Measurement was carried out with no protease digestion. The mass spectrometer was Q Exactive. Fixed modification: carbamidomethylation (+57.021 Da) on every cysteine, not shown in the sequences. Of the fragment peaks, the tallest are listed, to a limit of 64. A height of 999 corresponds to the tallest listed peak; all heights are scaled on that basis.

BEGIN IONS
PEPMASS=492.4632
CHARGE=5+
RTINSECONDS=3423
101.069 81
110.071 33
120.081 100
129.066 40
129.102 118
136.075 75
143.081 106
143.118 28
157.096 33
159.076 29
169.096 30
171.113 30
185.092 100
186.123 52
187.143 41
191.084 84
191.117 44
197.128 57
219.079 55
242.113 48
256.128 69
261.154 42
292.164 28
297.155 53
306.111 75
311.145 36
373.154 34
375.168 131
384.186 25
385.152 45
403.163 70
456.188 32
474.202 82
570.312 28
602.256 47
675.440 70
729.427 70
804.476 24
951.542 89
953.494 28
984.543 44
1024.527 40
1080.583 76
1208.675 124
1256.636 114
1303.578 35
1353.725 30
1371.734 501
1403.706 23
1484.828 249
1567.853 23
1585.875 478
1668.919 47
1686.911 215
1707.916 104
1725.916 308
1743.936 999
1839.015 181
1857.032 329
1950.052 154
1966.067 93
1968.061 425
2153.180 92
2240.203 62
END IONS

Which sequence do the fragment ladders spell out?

A precursor at m/z 492.4632 with charge 5+ means a neutral mass of 2457.280 Da.

From a start of water plus a proton (19.018), the y ions read from the C-terminal end:
y ion 675.440: +656.422 = residues not identified by this step
y ion 804.476: +129.036 = E
y ion 951.542: +147.066 = F
y ion 1080.583: +129.041 = E
y ion 1208.675: +128.092 = K
y ion 1371.734: +163.059 = Y
y ion 1484.828: +113.094 = L/I
y ion 1585.875: +101.047 = T
y ion 1686.911: +101.036 = T
y ion 1743.936: +57.025 = G
y ion 1857.032: +113.096 = L/I
y ion 2153.180: +296.148 = residues not identified by this step
y ion 2240.203: +87.023 = S
Gap from the last y ion to MH+: 218.08 = a gap (could be A + M(+15.99), or M + S, in either order)

We read the b series from the N-terminus, starting from a proton (1.007):
b2 219.079: +218.072 = a gap (could be A + M(+15.99), or M + S, in either order)
b3 306.111: +87.032 = S
b4 403.163: +97.052 = P
b5 474.202: +71.039 = A
b6 602.256: +128.054 = Q

These steps get as far as [gap 218.072]SPAQLGTTLYKEFE[gap 656.422], leaving the gaps open. I and L are not distinguished.

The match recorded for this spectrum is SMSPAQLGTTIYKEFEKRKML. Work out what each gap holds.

The gap of 218.072 is SM, calculated 218.073.
The gap of 656.422 is KRKML, calculated 656.416.
Whole peptide: calculated 2457.276 Da, measured 2457.280.

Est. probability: 99%
Marked peaks:
120.08,immonium F
136.08,immonium Y
143.12,LG-CO internal
157.10,SP-CO internal
159.08,GT internal
169.10,PA internal
171.11,LG internal
185.09,SP internal
191.08,a2
219.08,b2
256.13,SPA internal
292.16,YK internal
297.16,PAQ internal
306.11,b3
375.17,a4
384.19,SPAQ internal
385.15,b4-H2O
403.16,b4
456.19,b5-H2O
474.20,b5
602.26,b6
675.44,y5
804.48,y6
951.54,y7
984.54,y16-NH3^2
1080.58,y8
1208.68,y9
1353.73,y10-H2O
1371.73,y10
1484.83,y11
1567.85,y12-H2O
1585.88,y12
1668.92,y13-H2O
1686.91,y13
1725.92,y14-H2O
1743.94,y14
1839.02,y15-H2O
1857.03,y15
1968.06,y16-NH3
2153.18,y18
2240.20,y19